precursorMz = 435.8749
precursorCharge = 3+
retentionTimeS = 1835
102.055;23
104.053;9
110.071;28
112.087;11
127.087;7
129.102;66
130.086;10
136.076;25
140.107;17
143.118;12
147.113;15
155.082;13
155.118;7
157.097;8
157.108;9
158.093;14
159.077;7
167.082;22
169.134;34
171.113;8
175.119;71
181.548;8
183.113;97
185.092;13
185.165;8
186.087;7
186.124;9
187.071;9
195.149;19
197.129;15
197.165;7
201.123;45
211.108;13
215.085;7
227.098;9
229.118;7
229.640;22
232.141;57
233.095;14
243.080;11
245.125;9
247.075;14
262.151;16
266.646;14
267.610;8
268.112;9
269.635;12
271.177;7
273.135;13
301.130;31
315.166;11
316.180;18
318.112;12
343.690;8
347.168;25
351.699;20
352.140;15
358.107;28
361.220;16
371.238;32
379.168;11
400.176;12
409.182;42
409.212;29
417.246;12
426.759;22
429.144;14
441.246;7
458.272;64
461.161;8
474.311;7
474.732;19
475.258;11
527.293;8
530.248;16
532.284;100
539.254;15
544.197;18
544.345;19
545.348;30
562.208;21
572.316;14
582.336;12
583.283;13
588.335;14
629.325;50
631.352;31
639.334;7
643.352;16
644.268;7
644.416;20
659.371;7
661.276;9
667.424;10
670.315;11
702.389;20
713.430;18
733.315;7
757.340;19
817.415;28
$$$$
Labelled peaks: 175.119: y1+ +R, 232.141: y2+ +G, 347.168: y3+ +D, 475.258: y4+ +K, 532.284: y5+ +G, 266.646: y5++, 631.352: y6+ +V, 316.180: y6++, 702.389: y7+ +A, 351.699: y7++, 817.415: y8+ +D, 409.212: y8++, 474.732: y9++ +M, 539.254: y10++ +E, 229.118: b2+ +EV, 157.108: y1-H2O+, 158.093: y1-NH3+, 530.248: y10-H2O++, 211.108: b2-H2O+, 102.055: a1+, 201.123: a2+, 318.112: int(MDA), 104.053: Imm-M, 112.087: Imm-R-NH3
Top candidate: EVEMDAVGKDGR
Est. probability: 99%
PTMs: none
Calculated mass: 1304.6031 Da
Matched intensity: 32%
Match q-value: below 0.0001
Organism: Homo sapiens
Precursor neutral mass: 1304.603 Da
Residues whose order the peaks leave open: E1-V2
Likely interfering peptide: HYC[+57.0215]TVANPVSR (3+, m/z 435.21): 262.151: y2+, 301.130: b2+, 361.220: y3+, 458.272: y4+, 461.161: b3+, 562.208: b4+, 572.316: y5+, 643.352: y6+, 661.276: b5+

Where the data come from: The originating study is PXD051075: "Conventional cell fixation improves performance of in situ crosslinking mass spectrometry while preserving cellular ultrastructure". Organisms in this study: Escherichia coli and Homo sapiens. The proteins were cleaved with trypsin. The mass spectrometer used was Orbitrap Eclipse, with HCD as the fragmentation method.